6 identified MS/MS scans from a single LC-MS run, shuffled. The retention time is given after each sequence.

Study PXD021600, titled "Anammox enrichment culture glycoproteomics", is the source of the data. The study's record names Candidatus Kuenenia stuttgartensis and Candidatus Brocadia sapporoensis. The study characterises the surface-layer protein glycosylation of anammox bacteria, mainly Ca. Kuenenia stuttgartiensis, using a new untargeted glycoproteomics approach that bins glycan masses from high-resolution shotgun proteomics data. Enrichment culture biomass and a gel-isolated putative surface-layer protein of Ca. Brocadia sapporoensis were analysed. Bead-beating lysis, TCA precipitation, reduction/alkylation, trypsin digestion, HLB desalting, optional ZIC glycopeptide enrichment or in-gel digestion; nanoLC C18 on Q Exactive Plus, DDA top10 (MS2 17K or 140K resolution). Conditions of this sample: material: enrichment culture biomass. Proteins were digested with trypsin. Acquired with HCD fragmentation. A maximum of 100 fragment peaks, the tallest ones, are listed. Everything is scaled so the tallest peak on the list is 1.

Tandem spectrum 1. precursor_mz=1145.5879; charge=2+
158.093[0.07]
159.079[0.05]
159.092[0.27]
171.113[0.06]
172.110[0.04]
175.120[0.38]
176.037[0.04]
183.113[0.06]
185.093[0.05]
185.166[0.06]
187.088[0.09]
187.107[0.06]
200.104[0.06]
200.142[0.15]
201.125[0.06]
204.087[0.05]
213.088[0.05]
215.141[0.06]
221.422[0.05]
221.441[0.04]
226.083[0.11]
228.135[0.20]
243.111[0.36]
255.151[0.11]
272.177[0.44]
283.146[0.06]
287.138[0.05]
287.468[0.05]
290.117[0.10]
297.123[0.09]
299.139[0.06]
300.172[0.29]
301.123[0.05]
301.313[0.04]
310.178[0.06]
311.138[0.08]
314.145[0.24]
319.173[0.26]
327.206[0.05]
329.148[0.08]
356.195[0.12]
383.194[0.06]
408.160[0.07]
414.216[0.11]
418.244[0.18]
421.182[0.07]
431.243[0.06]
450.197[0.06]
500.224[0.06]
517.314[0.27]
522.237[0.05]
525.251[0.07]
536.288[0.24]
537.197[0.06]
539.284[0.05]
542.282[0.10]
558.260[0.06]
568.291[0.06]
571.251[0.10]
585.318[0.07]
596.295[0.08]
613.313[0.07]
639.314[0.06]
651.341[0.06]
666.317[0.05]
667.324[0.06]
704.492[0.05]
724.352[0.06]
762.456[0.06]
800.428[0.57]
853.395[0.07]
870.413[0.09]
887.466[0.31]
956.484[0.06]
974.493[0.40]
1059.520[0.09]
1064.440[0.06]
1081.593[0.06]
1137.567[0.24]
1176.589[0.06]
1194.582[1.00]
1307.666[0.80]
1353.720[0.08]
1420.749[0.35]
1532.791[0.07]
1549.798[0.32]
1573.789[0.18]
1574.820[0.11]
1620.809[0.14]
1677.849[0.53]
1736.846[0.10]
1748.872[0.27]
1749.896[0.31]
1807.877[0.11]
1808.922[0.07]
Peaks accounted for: 175.120 y1 | 319.173 y3 | 418.244 y4 | 517.314 y5 | 800.428 y8 | 887.466 y9 | 974.493 y10 | 1137.567 y11 | 1194.582 y12 | 1307.666 y13 | 1420.749 y14 | 1549.798 y15 | 1677.849 y17 | 1748.872 y18 | 300.172 b2 | 414.216 b3 | 542.282 b4 | 613.313 b5 | 870.413 b8 | 158.093 y1-NH3 | 956.484 y10-H2O | 525.251 b4-NH3 | 724.352 b7-NH3 | 853.395 b8-NH3 | 272.177 a2 | 585.318 a5 | 171.113 internal-LG | 172.110 internal-QA-CO | 185.093 internal-SP | 200.104 internal-QA | 200.142 internal-IN-CO | 228.135 internal-IN | 243.111 internal-NQ | 314.145 internal-NQA | 329.148 internal-AGAE | 356.195 internal-INQ | 383.194 internal-PGEV | 539.284 internal-PGEVVG | 159.092 imm. W
Top hit: WINQAGAEILGYSSPGEVVGSR
Probability correct: 0.99
Other candidates: none in contention
RT: 91.8 min

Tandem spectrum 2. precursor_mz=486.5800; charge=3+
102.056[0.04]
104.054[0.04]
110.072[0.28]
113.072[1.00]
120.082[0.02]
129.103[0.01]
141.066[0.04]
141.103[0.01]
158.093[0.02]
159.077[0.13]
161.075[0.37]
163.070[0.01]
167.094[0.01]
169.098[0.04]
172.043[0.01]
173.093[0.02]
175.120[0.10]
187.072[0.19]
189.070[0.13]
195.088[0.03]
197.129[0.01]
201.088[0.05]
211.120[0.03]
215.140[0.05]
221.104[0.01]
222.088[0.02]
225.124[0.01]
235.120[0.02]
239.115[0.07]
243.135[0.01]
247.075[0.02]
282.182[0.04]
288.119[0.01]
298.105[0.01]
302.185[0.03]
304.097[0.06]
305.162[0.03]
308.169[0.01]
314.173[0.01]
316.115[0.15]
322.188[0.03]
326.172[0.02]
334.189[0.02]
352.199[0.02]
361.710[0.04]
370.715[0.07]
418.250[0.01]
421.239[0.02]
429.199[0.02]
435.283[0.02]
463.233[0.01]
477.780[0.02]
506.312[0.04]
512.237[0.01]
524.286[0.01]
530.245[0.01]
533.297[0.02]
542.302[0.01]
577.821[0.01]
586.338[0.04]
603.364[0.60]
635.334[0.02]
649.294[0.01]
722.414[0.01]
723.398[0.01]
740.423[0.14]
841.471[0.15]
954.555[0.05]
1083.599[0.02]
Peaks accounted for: 175.120 y1 | 322.188 y2 | 506.312 y4 | 603.364 y5 | 302.185 y5 2+ | 740.423 y6 | 370.715 y6 2+ | 841.471 y7 | 421.239 y7 2+ | 954.555 y8 | 477.780 y8 2+ | 1083.599 y9 | 542.302 y9 2+ | 577.821 y10 2+ | 635.334 y11 2+ | 189.070 b2 | 304.097 b3 | 512.237 b10 2+ | 158.093 y1-NH3 | 305.162 y2-NH3 | 418.250 y3-NH3 | 586.338 y5-NH3 | 723.398 y6-NH3 | 533.297 y9-H2O 2+ | 161.075 a2 | 141.103 internal-PA-CO | 159.077 internal-DA-CO | 169.098 internal-PA | 173.093 internal-AE-CO | 187.072 internal-DA | 197.129 internal-LT-H2O | 201.088 internal-AE | 211.120 internal-TH-CO | 215.140 internal-LT | 221.104 internal-TH-H2O | 225.124 internal-EL-H2O | 235.120 internal-HP | 239.115 internal-TH | 243.135 internal-EL | 247.075 internal-MD | 282.182 internal-PAI | 298.105 internal-DAE-H2O | 314.173 internal-AEL | 316.115 internal-DAE | 334.189 internal-LTH-H2O | 352.199 internal-LTH | 429.199 internal-DAEL | 102.056 imm. E | 104.054 imm. M | 110.072 imm. H | 120.082 imm. F
Top hit: GMDAELTHPAIFR
Probability correct: 0.99
Other candidates: none in contention
RT: 62.4 min

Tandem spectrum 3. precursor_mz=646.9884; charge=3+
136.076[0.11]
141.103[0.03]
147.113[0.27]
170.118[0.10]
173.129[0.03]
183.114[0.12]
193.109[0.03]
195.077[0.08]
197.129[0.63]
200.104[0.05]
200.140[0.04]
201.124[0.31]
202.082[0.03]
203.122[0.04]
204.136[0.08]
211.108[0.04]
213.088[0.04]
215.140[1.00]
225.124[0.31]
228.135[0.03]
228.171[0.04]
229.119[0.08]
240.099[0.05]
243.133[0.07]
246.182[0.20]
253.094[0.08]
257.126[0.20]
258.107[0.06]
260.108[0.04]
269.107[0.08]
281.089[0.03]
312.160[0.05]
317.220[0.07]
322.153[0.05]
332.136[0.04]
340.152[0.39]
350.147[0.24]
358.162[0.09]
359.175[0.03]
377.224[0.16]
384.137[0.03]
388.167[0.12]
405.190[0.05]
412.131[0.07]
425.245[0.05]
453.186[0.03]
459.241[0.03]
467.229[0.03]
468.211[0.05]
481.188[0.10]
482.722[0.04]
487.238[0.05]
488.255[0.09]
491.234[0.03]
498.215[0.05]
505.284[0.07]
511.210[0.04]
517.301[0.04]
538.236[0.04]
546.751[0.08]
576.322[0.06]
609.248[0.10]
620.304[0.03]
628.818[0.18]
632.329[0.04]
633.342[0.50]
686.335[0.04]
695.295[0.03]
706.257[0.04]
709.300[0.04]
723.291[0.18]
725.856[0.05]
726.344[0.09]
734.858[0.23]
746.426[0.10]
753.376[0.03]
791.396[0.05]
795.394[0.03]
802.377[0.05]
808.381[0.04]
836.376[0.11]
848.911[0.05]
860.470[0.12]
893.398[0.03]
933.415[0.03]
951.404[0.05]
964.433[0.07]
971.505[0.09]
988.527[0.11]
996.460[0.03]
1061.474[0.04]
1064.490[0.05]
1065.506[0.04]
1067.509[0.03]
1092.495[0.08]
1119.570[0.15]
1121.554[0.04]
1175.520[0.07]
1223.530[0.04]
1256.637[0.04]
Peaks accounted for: 147.113 y1 | 246.182 y2 | 377.224 y3 | 505.284 y4 | 576.322 y5 | 633.342 y6 | 746.426 y7 | 860.470 y8 | 988.527 y9 | 1119.570 y10 | 1256.637 y11 | 628.818 y11 2+ | 686.335 y12 2+ | 734.858 y13 2+ | 791.396 y14 2+ | 848.911 y15 2+ | 243.133 b2 | 358.162 b3 | 228.171 y2-H2O | 488.255 y4-NH3 | 971.505 y9-NH3 | 620.304 y11-NH3 2+ | 725.856 y13-H2O 2+ | 726.344 y13-NH3 2+ | 225.124 b2-H2O | 340.152 b3-H2O | 802.377 b7-H2O | 933.415 b8-H2O | 1061.474 b9-H2O | 1175.520 b10-H2O | 215.140 a2 | 200.104 internal-AQ | 200.140 internal-NI-CO | 201.124 internal-ID-CO | 213.088 internal-PD | 228.135 internal-NI | 229.119 internal-ID | 253.094 internal-DH | 257.126 internal-GAQ | 260.108 internal-MQ | 269.107 internal-HM | 350.147 internal-PDH | 359.175 internal-QMV | 384.137 internal-DHM | 388.167 internal-GAQM | 481.188 internal-PDHM | 487.238 internal-MQNI | 511.210 internal-HMQN | 609.248 internal-PDHMQ | 723.291 internal-PDHMQN
Top hit: EIDLPDHMQNIGAQMVK
Probability correct: 0.99
Other candidates: none in contention
RT: 77.0 min

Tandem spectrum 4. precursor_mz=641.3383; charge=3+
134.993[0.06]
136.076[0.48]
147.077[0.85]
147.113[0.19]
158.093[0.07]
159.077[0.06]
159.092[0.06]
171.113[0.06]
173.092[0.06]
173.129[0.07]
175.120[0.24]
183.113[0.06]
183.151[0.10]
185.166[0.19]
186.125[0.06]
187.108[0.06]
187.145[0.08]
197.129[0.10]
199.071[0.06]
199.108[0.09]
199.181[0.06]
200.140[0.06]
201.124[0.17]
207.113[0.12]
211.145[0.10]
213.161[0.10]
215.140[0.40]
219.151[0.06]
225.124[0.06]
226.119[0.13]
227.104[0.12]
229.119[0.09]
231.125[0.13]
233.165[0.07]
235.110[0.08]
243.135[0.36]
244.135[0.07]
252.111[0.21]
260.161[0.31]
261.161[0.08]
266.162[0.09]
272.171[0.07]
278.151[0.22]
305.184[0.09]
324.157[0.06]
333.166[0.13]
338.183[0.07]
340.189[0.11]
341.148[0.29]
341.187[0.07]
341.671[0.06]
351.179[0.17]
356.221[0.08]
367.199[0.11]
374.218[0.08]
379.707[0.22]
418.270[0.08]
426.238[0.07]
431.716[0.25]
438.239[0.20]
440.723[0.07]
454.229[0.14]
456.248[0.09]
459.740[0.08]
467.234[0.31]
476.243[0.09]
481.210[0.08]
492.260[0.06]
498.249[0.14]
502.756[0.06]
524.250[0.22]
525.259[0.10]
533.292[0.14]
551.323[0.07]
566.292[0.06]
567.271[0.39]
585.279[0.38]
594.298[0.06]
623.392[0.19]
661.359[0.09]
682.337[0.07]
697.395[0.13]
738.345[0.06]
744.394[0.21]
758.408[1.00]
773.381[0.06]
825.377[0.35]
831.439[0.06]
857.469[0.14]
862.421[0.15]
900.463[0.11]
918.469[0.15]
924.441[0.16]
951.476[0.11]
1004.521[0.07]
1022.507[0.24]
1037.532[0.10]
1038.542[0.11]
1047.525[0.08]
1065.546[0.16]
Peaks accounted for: 147.113 y1 | 305.184 y3 | 418.270 y4 | 533.292 y5 | 661.359 y6 | 758.408 y7 | 379.707 y7 2+ | 857.469 y8 | 266.162 b2 | 492.260 b4 | 831.439 b7 | 918.469 b8 | 459.740 b8 2+ | 1065.546 b9 | 200.140 y2-H2O | 201.124 y2-NH3 | 900.463 b8-H2O | 1047.525 b9-H2O
Top hit: KHPEPLESFVPQDLSAK
Probability correct: 0.90
Other candidates: none in contention
RT: 59.7 min

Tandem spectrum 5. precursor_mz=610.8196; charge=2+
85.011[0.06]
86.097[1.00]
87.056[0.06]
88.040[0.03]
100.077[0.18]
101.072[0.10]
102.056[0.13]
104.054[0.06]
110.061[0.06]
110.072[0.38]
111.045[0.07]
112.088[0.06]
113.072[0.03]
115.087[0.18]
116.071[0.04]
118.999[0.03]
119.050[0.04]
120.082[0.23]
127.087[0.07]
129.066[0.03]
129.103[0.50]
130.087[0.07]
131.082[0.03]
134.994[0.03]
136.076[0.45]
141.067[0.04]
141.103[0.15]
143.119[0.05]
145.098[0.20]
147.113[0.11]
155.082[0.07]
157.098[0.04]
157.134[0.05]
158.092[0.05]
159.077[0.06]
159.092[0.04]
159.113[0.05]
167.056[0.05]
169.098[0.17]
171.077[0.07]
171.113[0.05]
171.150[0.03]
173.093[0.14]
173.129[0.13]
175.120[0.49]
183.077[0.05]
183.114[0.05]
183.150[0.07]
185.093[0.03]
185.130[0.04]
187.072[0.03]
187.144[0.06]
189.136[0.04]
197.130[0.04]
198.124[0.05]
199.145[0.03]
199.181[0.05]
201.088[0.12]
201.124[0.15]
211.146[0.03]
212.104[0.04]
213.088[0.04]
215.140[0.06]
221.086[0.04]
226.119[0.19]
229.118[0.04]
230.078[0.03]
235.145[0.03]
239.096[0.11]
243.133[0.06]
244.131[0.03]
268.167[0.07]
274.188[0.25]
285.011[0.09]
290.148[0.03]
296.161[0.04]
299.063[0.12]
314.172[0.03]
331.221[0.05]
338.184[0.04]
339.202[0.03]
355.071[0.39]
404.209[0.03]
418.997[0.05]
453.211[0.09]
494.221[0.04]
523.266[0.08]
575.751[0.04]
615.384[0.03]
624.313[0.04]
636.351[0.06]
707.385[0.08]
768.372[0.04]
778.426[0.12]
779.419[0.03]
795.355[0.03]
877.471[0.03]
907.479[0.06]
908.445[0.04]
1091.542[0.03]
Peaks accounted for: 175.120 y1 | 338.184 y2 | 523.266 y4 | 636.351 y5 | 707.385 y6 | 778.426 y7 | 907.479 y8 | 201.088 b2 | 314.172 b3 | 158.092 y1-NH3 | 183.077 b2-H2O | 296.161 b3-H2O | 102.056 a1 | 173.093 a2 | 86.097 imm. L/I | 87.056 imm. N | 112.088 imm. R-NH3 | 136.076 imm. Y
Top hit: EALEAAIANYR
Probability correct: 0.99
Other candidates: none in contention
RT: 64.5 min

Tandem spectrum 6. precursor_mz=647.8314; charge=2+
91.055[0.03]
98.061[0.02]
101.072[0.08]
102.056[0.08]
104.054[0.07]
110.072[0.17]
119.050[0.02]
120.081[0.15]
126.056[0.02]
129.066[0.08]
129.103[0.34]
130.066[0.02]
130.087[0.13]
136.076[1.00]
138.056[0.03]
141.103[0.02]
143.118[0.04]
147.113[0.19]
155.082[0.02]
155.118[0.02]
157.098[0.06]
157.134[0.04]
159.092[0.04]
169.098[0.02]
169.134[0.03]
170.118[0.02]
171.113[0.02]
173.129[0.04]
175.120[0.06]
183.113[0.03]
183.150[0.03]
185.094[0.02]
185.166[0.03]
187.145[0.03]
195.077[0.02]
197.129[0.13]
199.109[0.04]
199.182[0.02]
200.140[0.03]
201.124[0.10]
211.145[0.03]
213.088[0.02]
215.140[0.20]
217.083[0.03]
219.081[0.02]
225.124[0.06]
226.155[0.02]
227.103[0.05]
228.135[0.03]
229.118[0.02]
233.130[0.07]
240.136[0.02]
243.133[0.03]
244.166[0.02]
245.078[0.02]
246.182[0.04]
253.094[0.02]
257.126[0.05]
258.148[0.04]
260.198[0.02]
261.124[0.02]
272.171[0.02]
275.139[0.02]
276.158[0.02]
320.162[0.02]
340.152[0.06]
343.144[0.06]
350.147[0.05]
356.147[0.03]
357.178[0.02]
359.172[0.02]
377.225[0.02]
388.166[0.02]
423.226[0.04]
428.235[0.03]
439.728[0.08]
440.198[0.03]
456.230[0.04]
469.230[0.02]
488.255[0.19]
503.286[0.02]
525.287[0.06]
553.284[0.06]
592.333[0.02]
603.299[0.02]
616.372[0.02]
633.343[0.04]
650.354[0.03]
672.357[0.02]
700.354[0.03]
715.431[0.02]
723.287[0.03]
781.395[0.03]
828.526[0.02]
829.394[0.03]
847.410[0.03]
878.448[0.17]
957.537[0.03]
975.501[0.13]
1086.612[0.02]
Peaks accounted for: 147.113 y1 | 276.158 y2 | 423.226 y3 | 650.354 y5 | 781.395 y6 | 878.448 y7 | 439.728 y7 2+ | 975.501 y8 | 488.255 y8 2+ | 157.098 b2 | 320.162 b3 | 130.087 y1-NH3 | 258.148 y2-H2O | 129.103 a2 | 200.140 internal-NI-CO | 228.135 internal-NI | 233.130 internal-YP-CO | 261.124 internal-YP | 343.144 internal-PMN | 440.198 internal-PPMN | 456.230 internal-PMNI | 553.284 internal-PPMNI | 603.299 internal-PMNIF | 700.354 internal-PPMNIF | 102.056 imm. E | 104.054 imm. M | 120.081 imm. F | 136.076 imm. Y
Top hit: GVYPPMNIFEK
Probability correct: 0.99
Other candidates: none in contention
RT: 77.7 min